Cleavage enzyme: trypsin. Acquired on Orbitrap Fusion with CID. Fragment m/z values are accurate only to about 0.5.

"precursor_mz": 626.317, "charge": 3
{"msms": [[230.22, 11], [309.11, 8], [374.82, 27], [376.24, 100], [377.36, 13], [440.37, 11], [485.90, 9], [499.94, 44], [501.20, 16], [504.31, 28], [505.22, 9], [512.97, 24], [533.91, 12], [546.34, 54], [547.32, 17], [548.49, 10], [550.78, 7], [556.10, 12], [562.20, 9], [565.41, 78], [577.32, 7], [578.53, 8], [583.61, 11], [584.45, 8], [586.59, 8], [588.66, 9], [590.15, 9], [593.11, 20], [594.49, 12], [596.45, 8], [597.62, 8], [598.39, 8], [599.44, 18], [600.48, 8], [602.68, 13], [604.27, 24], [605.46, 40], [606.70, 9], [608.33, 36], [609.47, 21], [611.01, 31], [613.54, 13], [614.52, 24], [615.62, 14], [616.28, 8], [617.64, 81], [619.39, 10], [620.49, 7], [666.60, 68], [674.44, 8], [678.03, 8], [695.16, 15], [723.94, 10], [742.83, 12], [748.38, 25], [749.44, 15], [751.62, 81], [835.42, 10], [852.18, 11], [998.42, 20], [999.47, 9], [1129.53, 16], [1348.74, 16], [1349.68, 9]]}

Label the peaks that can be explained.
y1 +K(tmt) 376.24
y3 +AK(ac) 617.64
y4 +M 748.38
y4++ 374.82
y5++ +M 440.37
y7++ +GY 550.78
y8++ +M 616.28
b6 835.42
b7 +Y 998.42
b7++ 499.94
b8 +M 1129.53
b8++ 565.41
b11++ +MAK(ac) 751.62
y3-H2O 599.44
y2 or b3 546.34
y9++ or b10++ 666.60
y1 isotope 377.36
y3-H2O isotope 600.48
y4 isotope 749.44
b7 isotope 999.47

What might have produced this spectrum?
1. (tmt)-DNSTMGYMMAK(ac)K(tmt) (very strong, 99%)